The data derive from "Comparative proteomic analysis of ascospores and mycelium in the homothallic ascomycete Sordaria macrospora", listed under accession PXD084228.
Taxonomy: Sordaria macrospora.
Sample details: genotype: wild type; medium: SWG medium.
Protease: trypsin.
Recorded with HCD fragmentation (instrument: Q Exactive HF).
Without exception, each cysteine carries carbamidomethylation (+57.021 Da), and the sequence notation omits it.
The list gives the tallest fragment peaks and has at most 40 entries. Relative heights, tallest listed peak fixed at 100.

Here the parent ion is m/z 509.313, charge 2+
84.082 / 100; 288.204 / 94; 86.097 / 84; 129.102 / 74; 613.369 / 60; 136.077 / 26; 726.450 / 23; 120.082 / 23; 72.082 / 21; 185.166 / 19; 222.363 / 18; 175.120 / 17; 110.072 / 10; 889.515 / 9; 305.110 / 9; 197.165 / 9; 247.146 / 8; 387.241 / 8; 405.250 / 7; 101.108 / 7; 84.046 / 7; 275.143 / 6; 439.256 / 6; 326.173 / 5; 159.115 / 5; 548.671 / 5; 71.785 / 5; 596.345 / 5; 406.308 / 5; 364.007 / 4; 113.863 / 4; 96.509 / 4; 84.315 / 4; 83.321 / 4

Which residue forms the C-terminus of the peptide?
Arginine, symbol R.

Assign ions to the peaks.
- y1 +R, 175.120
- y2 +L, 288.204
- y5 +PLD, 613.369
- y6 +L, 726.450
- y7 +Y, 889.515
- b3 +KYL, 405.250
- y5-NH3, 596.345
- b2-NH3, 275.143
- b3-H2O, 387.241
- a1, 101.108
- internal-PLD, 326.173
- internal-LPLD, 439.256
- imm(K-NH3), 84.082
- imm(L/I), 86.097
- imm(Y), 136.077

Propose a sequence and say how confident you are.
KYLPLDLR (very likely)

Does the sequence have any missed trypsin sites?
missed=1; after K1.

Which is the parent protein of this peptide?
60S ribosomal protein L35 (SMACR_04365, A0A8S9A0P2), residues 80 to 87.